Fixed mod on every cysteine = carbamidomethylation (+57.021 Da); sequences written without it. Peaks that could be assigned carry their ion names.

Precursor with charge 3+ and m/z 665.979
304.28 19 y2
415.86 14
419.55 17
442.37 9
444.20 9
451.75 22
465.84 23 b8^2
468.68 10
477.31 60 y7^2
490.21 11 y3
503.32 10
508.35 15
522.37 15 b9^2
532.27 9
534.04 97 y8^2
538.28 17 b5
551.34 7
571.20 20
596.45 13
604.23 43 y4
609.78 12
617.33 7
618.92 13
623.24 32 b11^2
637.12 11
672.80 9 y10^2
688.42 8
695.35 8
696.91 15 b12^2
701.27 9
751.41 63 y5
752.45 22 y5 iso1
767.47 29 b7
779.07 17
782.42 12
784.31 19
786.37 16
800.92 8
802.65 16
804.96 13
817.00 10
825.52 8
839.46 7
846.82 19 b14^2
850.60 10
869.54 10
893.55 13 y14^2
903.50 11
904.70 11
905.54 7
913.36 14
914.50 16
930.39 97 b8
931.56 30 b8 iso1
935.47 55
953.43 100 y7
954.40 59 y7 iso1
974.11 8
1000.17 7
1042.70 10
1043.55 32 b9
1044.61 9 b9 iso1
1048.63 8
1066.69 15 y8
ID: LPQQANDYLN[Deamidated]SFNWER, probable
Molecular formula: C89H126N24O29
Matched intensity: 62%
Species: Homo sapiens
Precursor neutral mass: 1994.915 Da
Residues the ladder does not order: L1-P2, Q3-A5, N10-S11, E15-R16

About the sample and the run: This one is from Homo sapiens. Sample conditions: material: blood plasma, immunodepleted of 14 abundant proteins. Peptides were generated by digestion with trypsin. Fragmentation: CID; instrument: LTQ Orbitrap Elite. MS2 resolution: low (0.5 m/z tolerance).